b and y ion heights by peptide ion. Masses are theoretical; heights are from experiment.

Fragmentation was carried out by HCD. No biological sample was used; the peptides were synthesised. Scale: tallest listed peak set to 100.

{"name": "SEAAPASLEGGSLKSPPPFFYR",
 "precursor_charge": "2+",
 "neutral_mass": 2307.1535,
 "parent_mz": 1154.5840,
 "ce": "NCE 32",
 "peakList": [[175.119,8,"y1"],[217.082,18,"b2"],[288.119,46,"b3"],[338.182,5,"y2"],[359.156,13,"b4"],[456.209,3,"b5"],[485.251,5,"y3"],[527.246,3,"b6"],[614.278,4,"b7"],[726.885,2,"y13^2+"],[727.362,5,"b8"],[729.372,9,"y5"],[791.407,3,"y14^2+"],[826.425,15,"y6"],[847.949,3,"y15^2+"],[856.405,4,"b9"],[891.465,8,"y16^2+"],[923.477,100,"y7"],[926.983,1,"y17^2+"],[970.448,2,"b11"],[975.510,56,"y18^2+"],[1010.509,52,"y8"],[1011.028,8,"y19^2+"],[1046.547,6,"y20^2+"],[1057.480,2,"b12"],[1138.604,19,"y9"],[1251.688,8,"y10"],[1298.659,2,"b14"],[1338.720,6,"y11"],[1385.691,13,"b15"],[1395.742,8,"y12"],[1452.763,22,"y13"],[1482.743,2,"b16"],[1581.806,15,"y14"],[1694.890,6,"y15"],[1781.922,5,"y16"],[1852.959,3,"y17"],[1950.012,11,"y18"]]}

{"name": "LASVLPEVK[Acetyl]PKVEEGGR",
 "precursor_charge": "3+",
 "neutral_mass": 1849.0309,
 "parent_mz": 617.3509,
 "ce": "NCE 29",
 "peakList": [[185.128,12,"b2"],[272.160,6,"b3"],[289.162,2,"y3"],[371.229,6,"b4"],[418.204,2,"y4"],[436.235,1,"y8^2+"],[484.313,1,"b5"],[521.288,4,"y9^2+"],[547.247,2,"y5"],[570.822,7,"y10^2+"],[635.344,3,"y11^2+"],[646.315,2,"y6"],[683.870,100,"y12^2+"],[740.412,24,"y13^2+"],[789.946,3,"y14^2+"],[833.462,16,"y15^2+"],[868.981,4,"y16^2+"],[871.463,20,"y8"],[1041.569,4,"y9"],[1140.637,2,"y10"],[1269.680,1,"y11"],[1366.733,4,"y12"]]}

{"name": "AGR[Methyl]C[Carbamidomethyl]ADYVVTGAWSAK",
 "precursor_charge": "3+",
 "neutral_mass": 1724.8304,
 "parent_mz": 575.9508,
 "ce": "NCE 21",
 "peakList": [[218.150,1,"y2"],[305.182,4,"y3"],[323.142,1,"b6^2+"],[360.687,17,"y7^2+"],[404.674,27,"b7^2+"],[410.222,25,"y8^2+"],[454.208,87,"b8^2+"],[459.756,4,"y9^2+"],[491.261,6,"y4"],[503.742,45,"b9^2+"],[554.266,31,"b10^2+"],[562.298,10,"y5"],[582.777,4,"b11^2+"],[618.296,3,"b12^2+"],[619.320,67,"y6"],[645.277,9,"b6"],[720.367,100,"y7"],[808.341,38,"b7"],[819.436,74,"y8"],[907.409,52,"b8"],[918.504,6,"y9"],[1006.477,9,"b9"]]}

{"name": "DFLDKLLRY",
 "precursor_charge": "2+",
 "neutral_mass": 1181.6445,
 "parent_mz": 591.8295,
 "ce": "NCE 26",
 "peakList": [[182.081,5,"y1"],[263.103,64,"b2"],[338.182,15,"y2"],[346.726,6,"y5^2+"],[376.187,18,"b3"],[404.240,9,"y6^2+"],[451.266,23,"y3"],[460.782,72,"y7^2+"],[491.214,18,"b4"],[501.293,67,"b8^2+"],[534.316,100,"y8^2+"],[564.350,43,"y4"],[619.309,4,"b5"],[692.445,43,"y5"],[732.393,12,"b6"],[807.472,80,"y6"],[845.477,7,"b7"],[920.556,37,"y7"],[1001.578,2,"b8"]]}

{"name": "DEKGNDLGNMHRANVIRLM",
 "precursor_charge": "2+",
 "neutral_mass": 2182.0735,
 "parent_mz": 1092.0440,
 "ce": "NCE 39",
 "peakList": [[150.058,2,"y1"],[245.077,5,"b2"],[263.142,6,"y2"],[419.243,16,"y3"],[430.193,9,"b4"],[532.328,12,"y4"],[544.236,8,"b5"],[555.322,5,"y9^2+"],[620.842,5,"y10^2+"],[631.396,10,"y5"],[659.263,11,"b6"],[677.863,3,"y11^2+"],[745.439,11,"y6"],[762.916,100,"y13^2+"],[772.347,4,"b7"],[776.850,13,"b14^2+"],[816.476,29,"y7"],[820.430,3,"y14^2+"],[826.384,5,"b15^2+"],[960.977,14,"b17^2+"],[970.009,19,"y17^2+"],[1017.518,4,"b18^2+"],[1034.531,30,"y18^2+"],[1109.636,3,"y9"],[1211.511,3,"b11"]]}

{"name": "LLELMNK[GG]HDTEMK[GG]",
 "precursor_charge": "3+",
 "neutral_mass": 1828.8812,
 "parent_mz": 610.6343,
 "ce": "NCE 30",
 "peakList": [[227.175,92,"b2"],[261.123,18,"y3^2+"],[261.156,100,"y1"],[356.218,42,"b3"],[392.196,49,"y2"],[469.302,5,"b4"],[521.239,4,"y3"],[558.759,8,"y7^2+"],[615.780,14,"y8^2+"],[622.286,9,"y4"],[681.300,40,"y9^2+"],[719.853,4,"b11^2+"],[737.842,33,"y10^2+"],[802.364,70,"y11^2+"],[858.906,44,"y12^2+"],[874.372,12,"y6"],[1116.510,8,"y7"],[1230.553,6,"y8"],[1361.594,7,"y9"]]}

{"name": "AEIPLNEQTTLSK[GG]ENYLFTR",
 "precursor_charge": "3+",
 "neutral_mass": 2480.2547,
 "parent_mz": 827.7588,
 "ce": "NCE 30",
 "peakList": [[175.119,9,"y1"],[201.087,100,"b2"],[276.167,12,"y2"],[314.171,13,"b3"],[411.224,3,"b4"],[423.235,24,"y3"],[536.319,19,"y4"],[592.807,6,"y8^2+"],[636.323,9,"y9^2+"],[692.865,4,"y10^2+"],[699.382,14,"y5"],[743.388,3,"y11^2+"],[793.912,3,"y12^2+"],[813.425,24,"y6"],[857.942,3,"y13^2+"],[922.463,9,"y14^2+"],[942.468,26,"y7"],[979.484,14,"y15^2+"],[1036.026,6,"y16^2+"],[1084.553,67,"y17^2+"],[1141.095,6,"y18^2+"],[1184.606,9,"y8"],[1271.638,23,"y9"],[1384.722,7,"y10"],[1485.770,7,"y11"],[1586.817,7,"y12"],[1714.876,2,"y13"]]}